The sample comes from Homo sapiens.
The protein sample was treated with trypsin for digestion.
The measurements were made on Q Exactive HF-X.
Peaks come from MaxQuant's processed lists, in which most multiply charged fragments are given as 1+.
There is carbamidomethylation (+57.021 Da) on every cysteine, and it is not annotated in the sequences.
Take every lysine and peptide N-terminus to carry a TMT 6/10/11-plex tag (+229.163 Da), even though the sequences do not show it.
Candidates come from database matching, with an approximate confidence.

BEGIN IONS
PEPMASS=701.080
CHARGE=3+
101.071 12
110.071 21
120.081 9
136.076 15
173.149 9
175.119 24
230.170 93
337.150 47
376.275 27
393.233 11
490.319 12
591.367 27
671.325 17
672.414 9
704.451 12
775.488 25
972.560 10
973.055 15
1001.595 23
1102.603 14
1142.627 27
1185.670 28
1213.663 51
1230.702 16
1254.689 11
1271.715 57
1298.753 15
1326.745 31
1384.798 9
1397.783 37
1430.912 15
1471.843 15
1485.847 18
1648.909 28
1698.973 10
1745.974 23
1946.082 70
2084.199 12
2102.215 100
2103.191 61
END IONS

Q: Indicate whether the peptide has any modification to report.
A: Negative.

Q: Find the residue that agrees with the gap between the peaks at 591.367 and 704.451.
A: For a gap of 113.084, the match is leucine or isoleucine (L/I), with residue mass 113.084.

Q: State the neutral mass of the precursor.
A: Neutral mass: 2100.218 Da; formula: (m/z − 1.00728) × 3.

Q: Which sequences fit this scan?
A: YYDKNAIAITNK 99%

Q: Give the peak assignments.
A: 136.076 immonium Y, 230.170 tag ion, 376.275 y1, 393.233 b1, 490.319 y2, 591.367 y3, 671.325 b3, 704.451 y4, 775.488 y5, 1142.627 b5, 1185.670 a6, 1213.663 b6, 1298.753 a7, 1326.745 b7, 1397.783 b8, 1430.912 y9

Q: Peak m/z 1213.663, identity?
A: That peak, m/z 1213.663, is b6: the first 6 residues (YYDKNA), charge 1+.